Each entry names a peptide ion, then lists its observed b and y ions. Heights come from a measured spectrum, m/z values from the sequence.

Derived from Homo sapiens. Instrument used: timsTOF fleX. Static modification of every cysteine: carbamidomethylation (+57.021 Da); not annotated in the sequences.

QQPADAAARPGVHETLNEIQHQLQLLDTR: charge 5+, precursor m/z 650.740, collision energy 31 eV
(276.167, 56) <y(2)>
(354.177, 37) <b(3)>
(391.194, 13) <y(3)>
(425.214, 34) <b(4)>
(493.785, 41) <y(8)++>
(504.278, 13) <y(4)>
(532.268, 59) <b(11)++>
(562.315, 100) <y(9)++>
(617.362, 47) <y(5)>
(650.331, 40) <b(13)++>
(682.886, 28) <y(11)++>
(745.420, 6) <y(6)>
(747.407, 63) <y(12)++>
(765.376, 34) <b(15)++>
(804.429, 28) <y(13)++>
(858.504, 37) <y(7)>
(911.495, 36) <y(15)++>
(976.016, 78) <y(16)++>
(986.563, 40) <y(8)>
(1123.622, 8) <y(9)>
(1162.596, 22) <b(12)>
(1251.680, 13) <y(10)>

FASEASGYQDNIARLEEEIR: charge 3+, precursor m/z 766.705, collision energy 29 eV
(219.113, 49) <b(2)>
(435.187, 31) <b(4)>
(506.225, 45) <b(5)>
(593.257, 46) <b(6)>
(743.386, 42) <y(12)++>
(813.341, 31) <b(8)>
(824.918, 47) <y(13)++>
(853.429, 54) <y(14)++>
(876.913, 49) <b(16)++>
(896.945, 100) <y(15)++>
(932.463, 37) <y(16)++>
(996.985, 34) <y(17)++>
(1040.501, 57) <y(18)++>
(1242.680, 6) <y(10)>

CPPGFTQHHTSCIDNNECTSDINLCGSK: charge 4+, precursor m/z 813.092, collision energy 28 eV
(291.166, 36) <y(3)>
(451.197, 56) <y(4)>
(547.761, 50) <y(10)++>
(564.281, 33) <y(5)>
(627.776, 92) <y(11)++>
(660.281, 85) <b(6)>
(678.324, 59) <y(6)>
(692.298, 33) <y(12)++>
(762.330, 42) <b(13)++>
(791.408, 67) <y(7)>
(819.843, 56) <b(14)++>
(906.435, 47) <y(8)>
(920.396, 100) <y(16)++>
(933.886, 79) <b(16)++>
(993.467, 45) <y(9)>
(998.407, 75) <b(17)++>
(1078.423, 72) <b(18)++>
(1094.515, 9) <y(10)>
(1229.976, 87) <b(21)++>
(1254.545, 50) <y(11)>

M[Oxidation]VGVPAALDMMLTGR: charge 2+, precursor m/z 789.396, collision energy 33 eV
(304.133, 53) <b(3)>
(403.201, 48) <b(4)>
(571.291, 25) <b(6)>
(642.328, 100) <b(7)>
(708.353, 37) <y(6)>
(755.412, 10) <b(8)>
(823.380, 50) <y(7)>
(936.464, 19) <y(8)>
(1001.479, 46) <b(10)>
(1007.501, 37) <y(9)>
(1078.538, 27) <y(10)>
(1175.591, 93) <y(11)>
(1245.604, 33) <b(12)>
(1274.660, 30) <y(12)>
(1331.681, 28) <y(13)>
(1430.749, 35) <y(14)>

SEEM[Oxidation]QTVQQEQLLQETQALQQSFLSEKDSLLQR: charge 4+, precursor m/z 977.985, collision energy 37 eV
(346.124, 58) <b(3)>
(493.160, 52) <b(4)>
(538.291, 54) <y(9)++>
(621.218, 50) <b(5)>
(722.266, 42) <b(6)>
(775.912, 54) <y(13)++>
(821.335, 62) <b(7)>
(839.942, 92) <y(14)++>
(896.484, 58) <y(15)++>
(932.002, 60) <y(16)++>
(949.393, 35) <b(8)>
(988.542, 76) <y(8)>
(996.031, 60) <y(17)++>
(1046.555, 32) <y(18)++>
(1077.452, 22) <b(9)>
(1111.077, 100) <y(19)++>
(1175.106, 58) <y(20)++>
(1206.494, 8) <b(10)>
(1231.648, 49) <y(21)++>
(1447.637, 8) <b(12)>

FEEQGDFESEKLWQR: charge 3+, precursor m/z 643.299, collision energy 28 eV
(277.118, 74) <b(2)>
(602.341, 81) <y(4)>
(697.839, 90) <y(11)++>
(730.436, 30) <y(5)>
(761.868, 95) <y(12)++>
(826.389, 100) <y(13)++>
(859.478, 22) <y(6)>
(890.910, 45) <y(14)++>
(946.510, 48) <y(7)>

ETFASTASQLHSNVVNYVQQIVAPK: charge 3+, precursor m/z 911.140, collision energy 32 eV
(315.203, 72) <y(3)>
(414.271, 69) <y(4)>
(441.774, 100) <y(8)++>
(449.203, 75) <b(4)>
(536.235, 35) <b(5)>
(580.327, 61) <y(10)++>
(587.280, 34) <b(11)++>
(629.861, 9) <y(11)++>
(655.414, 50) <y(6)>
(687.818, 10) <b(13)++>
(737.352, 73) <b(14)++>
(783.472, 22) <y(7)>
(786.886, 71) <b(15)++>
(843.908, 77) <b(16)++>
(848.462, 61) <y(15)++>
(882.541, 36) <y(8)>
(905.005, 36) <y(16)++>
(923.411, 10) <b(9)>
(925.439, 70) <b(17)++>
(974.974, 60) <b(18)++>
(1012.550, 22) <y(18)++>
(1045.604, 42) <y(9)>
(1048.068, 69) <y(19)++>
(1098.592, 63) <y(20)++>
(1103.032, 40) <b(20)++>
(1142.108, 64) <y(21)++>
(1159.647, 42) <y(10)>
(1173.553, 45) <b(11)>
(1177.627, 35) <y(22)++>
(1209.108, 61) <b(22)++>
(1244.627, 64) <b(23)++>
(1251.161, 67) <y(23)++>
(1258.715, 42) <y(11)>